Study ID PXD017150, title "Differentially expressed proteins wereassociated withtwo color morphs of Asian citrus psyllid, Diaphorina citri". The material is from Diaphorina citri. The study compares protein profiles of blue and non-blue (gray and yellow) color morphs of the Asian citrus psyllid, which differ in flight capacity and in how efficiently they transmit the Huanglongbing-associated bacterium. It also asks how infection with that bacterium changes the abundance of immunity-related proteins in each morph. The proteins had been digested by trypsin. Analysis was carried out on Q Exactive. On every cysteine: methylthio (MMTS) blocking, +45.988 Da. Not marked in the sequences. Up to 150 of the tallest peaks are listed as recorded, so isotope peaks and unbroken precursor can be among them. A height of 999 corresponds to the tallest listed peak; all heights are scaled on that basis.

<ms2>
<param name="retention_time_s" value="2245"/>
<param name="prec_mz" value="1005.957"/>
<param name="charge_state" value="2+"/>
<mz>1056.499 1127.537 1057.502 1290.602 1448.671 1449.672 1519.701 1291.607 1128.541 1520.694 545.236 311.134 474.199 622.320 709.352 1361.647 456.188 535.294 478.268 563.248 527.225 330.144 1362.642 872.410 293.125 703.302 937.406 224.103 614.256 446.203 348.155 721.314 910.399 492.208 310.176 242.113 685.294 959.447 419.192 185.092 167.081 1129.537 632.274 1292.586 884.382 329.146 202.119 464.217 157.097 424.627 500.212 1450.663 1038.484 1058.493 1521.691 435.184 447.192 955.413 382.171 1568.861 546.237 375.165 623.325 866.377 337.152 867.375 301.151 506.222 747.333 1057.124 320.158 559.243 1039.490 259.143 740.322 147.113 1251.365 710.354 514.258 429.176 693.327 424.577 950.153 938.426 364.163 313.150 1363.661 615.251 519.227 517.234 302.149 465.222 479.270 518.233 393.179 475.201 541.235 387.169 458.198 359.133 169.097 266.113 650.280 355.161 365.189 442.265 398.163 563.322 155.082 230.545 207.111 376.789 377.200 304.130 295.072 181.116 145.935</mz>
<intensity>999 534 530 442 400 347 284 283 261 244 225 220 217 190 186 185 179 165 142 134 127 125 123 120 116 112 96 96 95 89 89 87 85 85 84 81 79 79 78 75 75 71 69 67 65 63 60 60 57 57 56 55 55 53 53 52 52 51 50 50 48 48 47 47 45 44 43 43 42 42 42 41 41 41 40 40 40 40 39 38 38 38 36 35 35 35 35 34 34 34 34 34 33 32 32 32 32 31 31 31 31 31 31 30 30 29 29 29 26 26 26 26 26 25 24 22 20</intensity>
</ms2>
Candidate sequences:
* SGPSYASAYAPSYSSGPAYK [99%]
PTMs: none; Formula: C91H127N21O31; Share of listed intensity explained: 77%; Bond coverage: 16 of 19; Stretches of unproven order: S1-P3, P17-A18
Fragment annotation:
147.113  y(1)
310.176  y(2)
478.268  y(4)
535.294  y(5)
622.320  y(6)
709.352  y(7)
872.410  y(8)
959.447  y(9)
1056.499  y(10)
1127.537  y(11)
1290.602  y(12)
1361.647  y(13)
1448.671  y(14)
1519.701  y(15)
242.113  b(3)
329.146  b(4)
492.208  b(5)
563.248  b(6)
650.280  b(7)
721.314  b(8)
884.382  b(9)
955.413  b(10)
1038.484  y(10)-H2O
224.103  b(3)-H2O
311.134  b(4)-H2O
474.199  b(5)-H2O
545.236  b(6)-H2O
632.274  b(7)-H2O
703.302  b(8)-H2O
866.377  b(9)-H2O
937.406  b(10)-H2O
301.151  a(4)
464.217  a(5)
155.082  int(GP)
157.097  int(PS-CO)
167.081  int(PS-H2O)
169.097  int(AP)
185.092  int(PS)
313.150  int(SGPA)
330.144  int(PSY-H2O)
348.155  int(PSY)
393.179  int(YASA)
419.192  int(PSYA)
435.184  int(PSYS)
506.222  int(PSYAS)
465.222  a(5) iso1
475.201  b(5)-H2O iso1
479.270  y(4) iso1
546.237  b(6)-H2O iso1
623.325  y(6) iso1
710.354  y(7) iso1
867.375  b(9)-H2O iso1
1039.490  y(10)-H2O iso1
1057.502  y(10) iso1
1128.541  y(11) iso1
1129.537  y(11) iso2
1291.607  y(12) iso1
1362.642  y(13) iso1
1449.672  y(14) iso1
1450.663  y(14) iso2
1520.694  y(15) iso1
1521.691  y(15) iso2